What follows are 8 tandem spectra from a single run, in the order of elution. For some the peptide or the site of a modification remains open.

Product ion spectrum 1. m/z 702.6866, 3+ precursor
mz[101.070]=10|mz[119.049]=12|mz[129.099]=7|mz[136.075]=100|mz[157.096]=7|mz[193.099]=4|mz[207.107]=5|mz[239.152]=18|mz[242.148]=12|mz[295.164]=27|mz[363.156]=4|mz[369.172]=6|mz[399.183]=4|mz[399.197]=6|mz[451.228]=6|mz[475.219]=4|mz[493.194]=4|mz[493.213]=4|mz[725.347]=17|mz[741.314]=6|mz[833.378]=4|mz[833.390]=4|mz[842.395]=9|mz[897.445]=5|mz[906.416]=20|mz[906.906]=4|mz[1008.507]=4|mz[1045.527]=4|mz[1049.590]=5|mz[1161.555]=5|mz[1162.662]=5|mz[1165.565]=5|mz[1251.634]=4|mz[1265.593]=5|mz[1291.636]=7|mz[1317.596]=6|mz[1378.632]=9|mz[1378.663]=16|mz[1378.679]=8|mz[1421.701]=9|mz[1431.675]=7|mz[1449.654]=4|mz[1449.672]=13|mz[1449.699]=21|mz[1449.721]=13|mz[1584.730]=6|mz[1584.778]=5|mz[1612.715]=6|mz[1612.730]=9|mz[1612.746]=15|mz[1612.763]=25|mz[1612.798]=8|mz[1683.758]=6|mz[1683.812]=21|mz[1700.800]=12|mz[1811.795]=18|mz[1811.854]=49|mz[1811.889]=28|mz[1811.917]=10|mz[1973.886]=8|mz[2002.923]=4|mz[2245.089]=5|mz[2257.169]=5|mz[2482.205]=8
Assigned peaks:
  295.164 y2
  1045.527 b9
  1378.679 b12
  1449.721 b13
  725.347 b13++
  1612.763 b14
  1683.812 b15
  842.395 b15++
  1811.854 b16
  906.416 b16++
  1431.675 b13-H2O
  833.390 b15-H2O++
  897.445 b16-H2O++
  157.096 a2
  1421.701 a13
  1584.778 a14
  101.070 imm(Q)
  136.075 imm(Y)
Possible sequences:
#1 SPADNKRYIFADAYAQYL, good
Residues whose order the peaks leave open: S1-I9, F10-D12, Y17-L18

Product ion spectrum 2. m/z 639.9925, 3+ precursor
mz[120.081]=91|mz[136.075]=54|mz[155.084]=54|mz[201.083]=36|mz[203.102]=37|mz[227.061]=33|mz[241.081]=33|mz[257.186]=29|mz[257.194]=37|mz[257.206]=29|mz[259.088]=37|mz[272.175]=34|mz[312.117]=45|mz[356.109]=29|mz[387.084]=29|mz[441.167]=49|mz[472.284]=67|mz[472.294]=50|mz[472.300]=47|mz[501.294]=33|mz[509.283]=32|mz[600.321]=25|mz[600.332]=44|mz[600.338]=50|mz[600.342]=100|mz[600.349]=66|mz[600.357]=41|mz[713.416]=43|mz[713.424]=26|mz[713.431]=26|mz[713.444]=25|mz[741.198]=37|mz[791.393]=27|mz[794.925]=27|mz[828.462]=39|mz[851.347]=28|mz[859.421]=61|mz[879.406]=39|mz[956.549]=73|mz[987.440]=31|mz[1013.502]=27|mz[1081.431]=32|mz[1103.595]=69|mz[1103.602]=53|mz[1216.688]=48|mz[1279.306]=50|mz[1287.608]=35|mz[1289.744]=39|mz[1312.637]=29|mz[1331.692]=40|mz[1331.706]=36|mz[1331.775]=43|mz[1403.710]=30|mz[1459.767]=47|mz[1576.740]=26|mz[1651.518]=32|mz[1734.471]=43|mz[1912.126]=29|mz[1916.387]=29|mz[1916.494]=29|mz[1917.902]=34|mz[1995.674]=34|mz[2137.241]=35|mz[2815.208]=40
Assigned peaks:
  272.175 y2
  472.284 y4
  600.349 y5
  713.431 y6
  828.462 y7
  956.549 y8
  1103.602 y9
  1216.688 y10
  1331.706 y11
  1459.767 y12
  794.925 y13++
  859.421 y14++
  201.083 b2
  600.342 y10-NH3++
  312.117 b3-H2O
  441.167 b4-H2O
  120.081 imm(F)
Possible sequences:
#1 EAEEQDLFKDIQSLPR, firm
Residues whose order the peaks leave open: E1-A2, S13-L14, P15-R16

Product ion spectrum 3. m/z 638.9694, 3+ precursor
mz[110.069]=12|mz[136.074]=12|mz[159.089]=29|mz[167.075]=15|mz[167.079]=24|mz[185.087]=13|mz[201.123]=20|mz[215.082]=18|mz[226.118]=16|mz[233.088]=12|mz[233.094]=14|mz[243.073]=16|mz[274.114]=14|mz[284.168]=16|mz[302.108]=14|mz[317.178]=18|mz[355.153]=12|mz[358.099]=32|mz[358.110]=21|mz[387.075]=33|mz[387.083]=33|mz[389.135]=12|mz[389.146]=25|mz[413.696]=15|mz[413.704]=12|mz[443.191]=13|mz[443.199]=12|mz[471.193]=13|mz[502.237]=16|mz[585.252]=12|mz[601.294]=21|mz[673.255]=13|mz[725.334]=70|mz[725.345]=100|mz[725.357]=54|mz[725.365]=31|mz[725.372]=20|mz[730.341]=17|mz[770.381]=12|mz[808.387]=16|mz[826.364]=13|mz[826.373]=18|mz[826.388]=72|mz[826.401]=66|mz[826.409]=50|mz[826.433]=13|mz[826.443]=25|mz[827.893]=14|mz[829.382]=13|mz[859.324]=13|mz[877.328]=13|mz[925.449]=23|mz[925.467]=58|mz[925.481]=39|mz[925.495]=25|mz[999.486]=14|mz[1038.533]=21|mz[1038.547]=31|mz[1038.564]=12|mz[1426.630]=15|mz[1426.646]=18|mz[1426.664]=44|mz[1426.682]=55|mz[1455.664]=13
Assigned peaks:
  284.168 y2
  725.357 y6
  826.409 y7
  413.704 y7++
  925.467 y8
  1038.564 y9
  1426.682 y12
  770.381 y13++
  827.893 y14++
  877.328 b7
  808.387 y7-H2O
  243.073 b2-H2O
  358.110 b3-H2O
  471.193 b4-H2O
  673.255 b6-H2O
  859.324 b7-H2O
  233.094 a2
  110.069 imm(H)
  159.089 imm(W)
Possible sequences:
#1 EMDLSDWLVTPQESHK, firm
Residues whose order the peaks leave open: E1-M2, S5-W7, P11-S14, H15-K16

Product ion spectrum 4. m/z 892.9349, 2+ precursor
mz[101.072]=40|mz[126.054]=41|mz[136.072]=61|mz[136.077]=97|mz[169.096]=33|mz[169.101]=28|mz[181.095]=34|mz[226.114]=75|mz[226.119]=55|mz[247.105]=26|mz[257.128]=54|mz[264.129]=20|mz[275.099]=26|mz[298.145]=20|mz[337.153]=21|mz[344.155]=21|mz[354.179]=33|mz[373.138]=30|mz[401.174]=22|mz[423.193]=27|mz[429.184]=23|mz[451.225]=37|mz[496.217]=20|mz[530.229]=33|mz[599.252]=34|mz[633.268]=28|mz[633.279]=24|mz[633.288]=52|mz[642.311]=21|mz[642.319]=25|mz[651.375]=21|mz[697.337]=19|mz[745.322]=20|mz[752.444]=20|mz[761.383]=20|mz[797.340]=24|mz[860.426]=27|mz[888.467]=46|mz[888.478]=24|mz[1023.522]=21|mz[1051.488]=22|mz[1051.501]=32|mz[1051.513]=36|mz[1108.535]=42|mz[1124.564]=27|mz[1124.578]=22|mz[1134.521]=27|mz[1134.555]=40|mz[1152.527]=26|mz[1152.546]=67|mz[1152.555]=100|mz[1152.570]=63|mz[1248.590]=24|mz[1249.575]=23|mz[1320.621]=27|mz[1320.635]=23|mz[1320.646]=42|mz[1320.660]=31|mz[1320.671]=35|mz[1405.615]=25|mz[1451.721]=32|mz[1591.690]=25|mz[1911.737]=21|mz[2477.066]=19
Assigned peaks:
  633.288 y6
  373.138 b4
  642.319 b6
  888.467 b8
  1051.513 b9
  1152.570 b10
  1320.660 b12
  1451.721 b13
  1134.555 b10-H2O
  1023.522 a9
  1124.578 a10
  429.184 int. PAME
  136.077 imm(Y)
Possible sequences:
#1 DAADIRFVYTPAMESV, good
Residues whose order the peaks leave open: D1-D4, I5-R6, F7-V8, P11-A12, E14-V16

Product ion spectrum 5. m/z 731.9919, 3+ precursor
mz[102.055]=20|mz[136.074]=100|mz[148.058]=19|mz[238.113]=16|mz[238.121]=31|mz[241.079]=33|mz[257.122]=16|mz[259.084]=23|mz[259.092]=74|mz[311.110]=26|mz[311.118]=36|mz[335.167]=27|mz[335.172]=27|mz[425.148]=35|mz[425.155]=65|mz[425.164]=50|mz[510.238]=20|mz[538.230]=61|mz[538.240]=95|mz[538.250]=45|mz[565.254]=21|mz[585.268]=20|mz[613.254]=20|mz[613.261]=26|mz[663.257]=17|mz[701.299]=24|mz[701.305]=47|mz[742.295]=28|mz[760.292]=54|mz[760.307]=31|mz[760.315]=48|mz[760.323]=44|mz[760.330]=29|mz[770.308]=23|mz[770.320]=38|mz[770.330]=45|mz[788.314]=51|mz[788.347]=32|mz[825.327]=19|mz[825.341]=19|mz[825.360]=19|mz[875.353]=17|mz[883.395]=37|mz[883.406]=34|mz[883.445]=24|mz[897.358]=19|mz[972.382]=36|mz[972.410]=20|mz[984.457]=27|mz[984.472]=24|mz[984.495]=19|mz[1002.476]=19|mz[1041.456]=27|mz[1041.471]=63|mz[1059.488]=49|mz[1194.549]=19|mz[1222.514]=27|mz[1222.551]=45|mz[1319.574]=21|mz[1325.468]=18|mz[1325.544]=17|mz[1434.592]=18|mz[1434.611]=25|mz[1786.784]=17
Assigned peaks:
  148.058 y1
  663.257 y6
  760.315 y7
  875.353 y8
  972.410 y9
  311.118 b2
  425.164 b3
  538.240 b4
  701.305 b5
  788.347 b6
  1002.476 b8
  1059.488 b9
  1222.551 b10
  1434.611 b12
  1786.784 b16
  259.092 y2-H2O
  742.295 y7-H2O
  770.330 b6-H2O
  883.406 b7-H2O
  984.457 b8-H2O
  1041.471 b9-H2O
  1194.549 a10
  613.261 int. PPGTME
  102.055 imm(E)
  136.074 imm(Y)
Possible sequences:
#1 (ac)-MHNLYSITGYPDPPGTMEE, firm
Residues whose order the peaks leave open: M1-H2, I7-T8, P14-T16, M17-E18

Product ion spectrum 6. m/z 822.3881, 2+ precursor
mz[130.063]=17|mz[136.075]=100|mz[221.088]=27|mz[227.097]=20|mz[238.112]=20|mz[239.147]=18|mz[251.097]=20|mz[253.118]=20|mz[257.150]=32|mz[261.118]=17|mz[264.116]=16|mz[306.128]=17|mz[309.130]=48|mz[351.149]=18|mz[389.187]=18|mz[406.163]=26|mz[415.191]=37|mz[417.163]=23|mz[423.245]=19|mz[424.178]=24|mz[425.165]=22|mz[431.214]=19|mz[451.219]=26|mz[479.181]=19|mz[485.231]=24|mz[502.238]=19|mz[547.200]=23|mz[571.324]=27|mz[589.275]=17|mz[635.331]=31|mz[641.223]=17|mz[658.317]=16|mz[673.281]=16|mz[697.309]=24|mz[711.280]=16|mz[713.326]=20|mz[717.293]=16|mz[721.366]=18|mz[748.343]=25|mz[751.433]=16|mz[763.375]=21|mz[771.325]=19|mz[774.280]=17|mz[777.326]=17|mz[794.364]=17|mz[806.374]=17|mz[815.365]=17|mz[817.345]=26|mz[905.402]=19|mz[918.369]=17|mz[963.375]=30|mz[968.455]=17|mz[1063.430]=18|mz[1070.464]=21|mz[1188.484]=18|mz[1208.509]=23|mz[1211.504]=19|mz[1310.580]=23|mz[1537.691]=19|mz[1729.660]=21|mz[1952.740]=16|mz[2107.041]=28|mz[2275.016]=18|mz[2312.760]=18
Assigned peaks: none
Possible sequences: no confident match

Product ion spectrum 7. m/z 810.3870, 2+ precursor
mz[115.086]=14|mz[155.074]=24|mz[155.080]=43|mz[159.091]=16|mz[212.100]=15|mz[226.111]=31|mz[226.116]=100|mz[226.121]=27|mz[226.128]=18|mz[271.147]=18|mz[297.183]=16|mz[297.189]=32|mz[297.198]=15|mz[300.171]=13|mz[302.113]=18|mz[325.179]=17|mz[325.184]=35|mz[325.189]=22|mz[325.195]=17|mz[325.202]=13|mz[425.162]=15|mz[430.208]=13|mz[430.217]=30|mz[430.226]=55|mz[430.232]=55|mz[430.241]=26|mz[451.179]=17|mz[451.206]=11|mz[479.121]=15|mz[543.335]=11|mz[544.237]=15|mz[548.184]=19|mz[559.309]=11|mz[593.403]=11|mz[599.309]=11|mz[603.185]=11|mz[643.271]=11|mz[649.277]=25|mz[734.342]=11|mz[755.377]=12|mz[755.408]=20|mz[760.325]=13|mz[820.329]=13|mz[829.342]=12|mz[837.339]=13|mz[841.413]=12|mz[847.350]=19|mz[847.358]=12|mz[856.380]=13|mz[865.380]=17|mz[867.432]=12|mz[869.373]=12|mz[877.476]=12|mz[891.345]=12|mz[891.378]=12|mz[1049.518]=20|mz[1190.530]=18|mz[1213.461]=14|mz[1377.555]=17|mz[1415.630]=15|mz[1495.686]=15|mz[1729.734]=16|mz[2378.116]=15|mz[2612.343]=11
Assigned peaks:
  430.232 y5
  755.408 y8
  300.171 b2
  544.237 b4
  865.380 b7
  1190.530 b10
  1415.630 b13
  847.358 b7-H2O
  159.091 imm(W)
Possible sequences:
#1 LWDESSFPDIPGAVS, good
Residues whose order the peaks leave open: L1-W2, D3-E4, S5-F7, P8-I10, P11-A13, V14-S15

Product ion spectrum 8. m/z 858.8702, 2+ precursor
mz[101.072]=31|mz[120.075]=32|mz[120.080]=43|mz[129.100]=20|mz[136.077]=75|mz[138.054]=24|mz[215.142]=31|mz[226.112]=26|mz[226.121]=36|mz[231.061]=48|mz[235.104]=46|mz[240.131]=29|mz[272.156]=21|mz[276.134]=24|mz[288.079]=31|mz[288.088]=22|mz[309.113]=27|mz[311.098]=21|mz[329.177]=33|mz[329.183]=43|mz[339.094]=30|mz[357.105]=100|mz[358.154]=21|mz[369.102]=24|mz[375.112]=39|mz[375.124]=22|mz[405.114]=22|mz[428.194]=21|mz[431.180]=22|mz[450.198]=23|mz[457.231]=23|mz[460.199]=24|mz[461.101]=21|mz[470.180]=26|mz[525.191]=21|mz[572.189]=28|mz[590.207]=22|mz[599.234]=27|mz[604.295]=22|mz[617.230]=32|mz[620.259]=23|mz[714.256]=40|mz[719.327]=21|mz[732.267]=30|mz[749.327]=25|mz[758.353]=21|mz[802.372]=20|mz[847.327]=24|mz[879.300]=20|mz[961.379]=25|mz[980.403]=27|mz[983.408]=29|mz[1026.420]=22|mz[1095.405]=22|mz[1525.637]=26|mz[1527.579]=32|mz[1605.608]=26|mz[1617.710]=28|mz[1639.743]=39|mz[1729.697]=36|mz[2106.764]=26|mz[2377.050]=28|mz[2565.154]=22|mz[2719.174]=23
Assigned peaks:
  231.061 b2
  288.079 b3
  375.112 b4
  617.230 b6
  732.267 b7
  980.403 b9
  1095.405 b10
  215.142 y2-H2O
  272.156 y3-H2O
  329.183 y4-H2O
  457.231 y5-H2O
  604.295 y6-H2O
  719.327 y7-H2O
  357.105 b4-H2O
  470.180 b5-H2O
  599.234 b6-H2O
  714.256 b7-H2O
  120.080 imm(F)
Possible sequences:
#1 DDGSLEDFTDFQGGTL, good
Residues whose order the peaks leave open: L5-E6, F8-T9, F11-L16

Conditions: Organism of origin: Homo sapiens. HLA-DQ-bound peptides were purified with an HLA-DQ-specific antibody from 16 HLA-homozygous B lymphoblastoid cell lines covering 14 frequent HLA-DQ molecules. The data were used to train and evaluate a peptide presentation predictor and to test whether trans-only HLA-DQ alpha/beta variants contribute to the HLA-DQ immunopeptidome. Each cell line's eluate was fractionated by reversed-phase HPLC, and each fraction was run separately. Protease: none. MS instrument: TripleTOF 5600.